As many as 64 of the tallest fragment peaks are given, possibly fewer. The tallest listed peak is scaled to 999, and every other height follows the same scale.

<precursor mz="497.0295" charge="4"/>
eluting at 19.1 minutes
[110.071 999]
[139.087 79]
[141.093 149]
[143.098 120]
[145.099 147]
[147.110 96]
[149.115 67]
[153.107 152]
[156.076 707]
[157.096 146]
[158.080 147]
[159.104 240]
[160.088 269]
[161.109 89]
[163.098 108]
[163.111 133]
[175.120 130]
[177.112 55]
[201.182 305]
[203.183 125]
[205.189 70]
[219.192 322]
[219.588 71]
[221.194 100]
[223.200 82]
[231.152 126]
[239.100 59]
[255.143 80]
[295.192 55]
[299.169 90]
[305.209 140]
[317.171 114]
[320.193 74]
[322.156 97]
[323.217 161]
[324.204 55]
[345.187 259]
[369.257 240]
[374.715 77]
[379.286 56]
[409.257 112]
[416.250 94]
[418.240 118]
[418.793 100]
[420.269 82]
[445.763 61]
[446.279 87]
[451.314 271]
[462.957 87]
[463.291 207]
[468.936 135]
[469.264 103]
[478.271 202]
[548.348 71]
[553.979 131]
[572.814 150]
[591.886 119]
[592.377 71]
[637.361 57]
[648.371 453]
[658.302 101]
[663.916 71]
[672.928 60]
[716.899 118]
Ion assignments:
| m/z | ion |
|---|---|
| 110.071 | immonium H |
| 156.076 | y1 |
| 255.143 | y2 |
| 299.169 | int VQA |
| 305.209 | cleaved tag |
| 369.257 | b1++ |
| 418.793 | b2++ |
| 478.271 | b8+++ |
| 553.979 | b10+++ |
| 648.371 | b7++ |
| 716.899 | b8++ |
Best candidate: (+304.21)-K(+304.21)VTEGGDHVQAVH
Probability: 0.99
Monoisotopic mass: 1984.0951 Da | Precursor mass error: -3.1 ppm | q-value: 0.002 | Taxon: Penaeus vannamei | Precursor neutral mass: 1984.089 Da | Termini: one end was not made by the enzyme | Order not fixed by the main ion series: T3-D7, V9-Q10

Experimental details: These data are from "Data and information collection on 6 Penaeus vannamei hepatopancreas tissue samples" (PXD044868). Source organism: Penaeus vannamei. Conditions of this sample: material: hepatopancreas; treatment: white spot syndrome virus infection; time: 12 h post infection. The digestion used trypsin. Spectrometer: Q Exactive HF.